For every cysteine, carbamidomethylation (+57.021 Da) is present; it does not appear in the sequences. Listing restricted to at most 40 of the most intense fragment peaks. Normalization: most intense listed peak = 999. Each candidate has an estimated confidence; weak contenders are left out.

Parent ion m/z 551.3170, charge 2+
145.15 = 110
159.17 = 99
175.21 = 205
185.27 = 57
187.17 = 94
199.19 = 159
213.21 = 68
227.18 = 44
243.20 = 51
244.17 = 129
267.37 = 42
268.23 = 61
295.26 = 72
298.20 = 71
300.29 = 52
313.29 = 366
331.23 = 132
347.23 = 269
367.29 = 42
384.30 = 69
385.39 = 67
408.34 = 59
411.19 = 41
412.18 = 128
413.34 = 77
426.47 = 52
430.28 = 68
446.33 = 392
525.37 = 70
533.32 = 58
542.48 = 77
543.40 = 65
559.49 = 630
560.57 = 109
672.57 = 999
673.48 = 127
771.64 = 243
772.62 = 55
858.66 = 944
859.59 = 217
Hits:
* SGVSVLLVGDR (0.99)
Intensity explained: 79%
Backbone bonds with an ion: 8 of 10
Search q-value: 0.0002
Observed mass: 1100.619 Da
Fragment matches: b2 at 145.15 | y1 at 175.21 | b3-NH3 at 227.18 | b3 at 244.17 | b4-H2O at 313.29 | b4 at 331.23 | y3 at 347.23 | b5-H2O at 412.18 | b5 at 430.28 | y4 at 446.33 | b6-H2O at 525.37 | b6 at 543.40 | y5 at 559.49 | y5 isotope at 560.57 | y6 at 672.57 | y6 isotope at 673.48 | y7 at 771.64 | y7 isotope at 772.62 | y8 at 858.66 | y8 isotope at 859.59

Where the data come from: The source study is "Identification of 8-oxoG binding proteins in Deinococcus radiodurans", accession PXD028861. Source species: Deinococcus radiodurans R1 = ATCC 13939 = DSM 20539. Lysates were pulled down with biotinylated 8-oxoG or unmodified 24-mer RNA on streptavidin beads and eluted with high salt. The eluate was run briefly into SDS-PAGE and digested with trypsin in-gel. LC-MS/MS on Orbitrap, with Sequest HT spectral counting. Recorded for this sample: strain: R1 (ATCC 13939); material: whole-cell lysate; genotype: wild type; treatment: 8-oxoG-modified RNA bait; medium: TGY; time: harvested at OD600 0.8; extract: RNA affinity pull-down eluate. For digestion, trypsin was used. The experiment used HCD for fragmentation. Low-resolution MS/MS; allow 0.5 m/z on fragment masses.